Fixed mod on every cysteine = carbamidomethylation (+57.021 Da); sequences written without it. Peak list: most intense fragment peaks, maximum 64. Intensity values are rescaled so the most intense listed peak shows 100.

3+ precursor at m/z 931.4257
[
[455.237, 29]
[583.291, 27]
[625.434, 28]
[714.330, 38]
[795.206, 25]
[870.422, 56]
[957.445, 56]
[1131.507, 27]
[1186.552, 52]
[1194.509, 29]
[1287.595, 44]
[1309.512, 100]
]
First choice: HFSSPYSGTTEDPVTGTASGVMAAYMK
Confidence in the match: very likely, 90%
PTMs: none
Monoisotopic mass: 2791.2469 Da
Backbone bonds with an ion: 8 of 26
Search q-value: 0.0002
Source protein: Isomerase (BATR1942_01800, A0ABN3Z5X2)
Residues: 214-240
Organism: Bacillus atrophaeus
Residues whose order the peaks leave open: H1-E11, P13-V14, G16-A18, G20-V21, A23-K27
Peak labels:
y5 583.291
y6 714.330
y8 870.422
y9 957.445
y12 1186.552
b11 1194.509
y13 1287.595
b12 1309.512

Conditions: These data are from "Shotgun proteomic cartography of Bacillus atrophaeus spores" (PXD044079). In terms of species, the sample is from Bacillus atrophaeus ATCC 9372. Experimental condition: strain: ATCC 9372; material: spores; extract: SDS-PAGE single band, trypsin digest. Protein cleavage by trypsin. The instrument used was Q Exactive HF.